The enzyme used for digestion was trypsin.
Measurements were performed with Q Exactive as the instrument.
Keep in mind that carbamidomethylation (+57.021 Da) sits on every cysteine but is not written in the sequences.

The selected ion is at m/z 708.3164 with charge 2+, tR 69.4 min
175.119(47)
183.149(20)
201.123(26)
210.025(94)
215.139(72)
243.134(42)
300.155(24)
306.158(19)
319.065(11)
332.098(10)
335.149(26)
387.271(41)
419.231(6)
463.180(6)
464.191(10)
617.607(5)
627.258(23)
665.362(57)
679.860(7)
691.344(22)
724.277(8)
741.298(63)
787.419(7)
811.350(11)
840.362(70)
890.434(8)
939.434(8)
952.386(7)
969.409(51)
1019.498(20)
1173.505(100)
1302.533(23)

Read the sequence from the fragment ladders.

Precursor m/z 708.3164 at 2+ works out to 1414.618 Da neutral mass.

y series read C-terminus first; origin at water plus a proton (19.018):
y1 175.119: +156.101 = R
y2 335.149: +160.030 = C(+57.02)
y3 464.191: +129.042 = E
y4 627.258: +163.067 = Y
y5 741.298: +114.040 = N
y6 840.362: +99.064 = V
y7 969.409: +129.047 = E
y9 1173.505: +204.096 = a gap, perhaps F + G
y10 1302.533: +129.028 = E
The gap from the last y ion to the whole peptide (MH+) is 113.09, which corresponds to L/I

b series from the N-terminal end, starting value H+ (1.007):
b2 243.134: +242.127 = a gap, perhaps E + L/I, or K + N
b3 300.155: +57.021 = G

Between the cleavages of b 300.155 and y 969.409, by the precursor mass: 147.07 = F

The matching sequence is IEGFEVNYECR, which has a calculated mass of 1414.619 Da. These steps cannot tell L from I.

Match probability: 99%
Fragment assignments:
- 175.119: y1
- 215.139: a2
- 243.134: b2
- 300.155: b3
- 335.149: y2
- 463.180: internal EGFE
- 464.191: y3
- 627.258: y4
- 724.277: y5-17
- 741.298: y5
- 840.362: y6
- 952.386: y7-17
- 969.409: y7
- 1173.505: y9
- 1302.533: y10